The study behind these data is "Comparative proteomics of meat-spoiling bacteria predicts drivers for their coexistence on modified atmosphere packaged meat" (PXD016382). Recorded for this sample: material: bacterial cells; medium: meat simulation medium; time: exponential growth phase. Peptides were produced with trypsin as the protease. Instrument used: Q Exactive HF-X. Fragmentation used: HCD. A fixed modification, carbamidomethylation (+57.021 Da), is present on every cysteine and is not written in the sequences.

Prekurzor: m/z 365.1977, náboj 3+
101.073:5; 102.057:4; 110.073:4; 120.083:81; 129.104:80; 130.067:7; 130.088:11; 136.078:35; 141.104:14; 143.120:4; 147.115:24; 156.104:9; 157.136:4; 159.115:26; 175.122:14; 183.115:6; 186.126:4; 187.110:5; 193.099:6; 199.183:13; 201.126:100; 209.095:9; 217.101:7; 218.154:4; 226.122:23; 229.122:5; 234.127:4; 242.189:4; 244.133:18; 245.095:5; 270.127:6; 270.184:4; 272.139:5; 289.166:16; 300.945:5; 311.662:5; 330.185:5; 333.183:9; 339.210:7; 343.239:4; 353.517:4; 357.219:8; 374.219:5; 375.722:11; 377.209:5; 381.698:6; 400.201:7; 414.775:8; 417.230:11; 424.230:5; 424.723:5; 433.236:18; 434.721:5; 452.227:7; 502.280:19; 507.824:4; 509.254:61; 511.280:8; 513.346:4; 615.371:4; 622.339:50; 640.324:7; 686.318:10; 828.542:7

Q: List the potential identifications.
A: DIDKIGYNR
How sure: 0.99
Next best: nothing close

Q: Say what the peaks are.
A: y1 175.122, y2 289.166, y3 452.227, y4 509.254, y5 622.339, y6²⁺ 375.722, y7²⁺ 433.236, b2 229.122, y2-NH3 272.139, y7-H2O²⁺ 424.230, y7-NH3²⁺ 424.723, a2 201.126, int IDK 357.219, Y immonium 136.078

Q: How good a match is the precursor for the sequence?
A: We calculate m/z 365.1927, so the error is +13.6 ppm.

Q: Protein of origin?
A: ATP-dependent DNA helicase (pcrA, A0AAW9K382, Carnobacterium maltaromaticum), residues 102 to 110.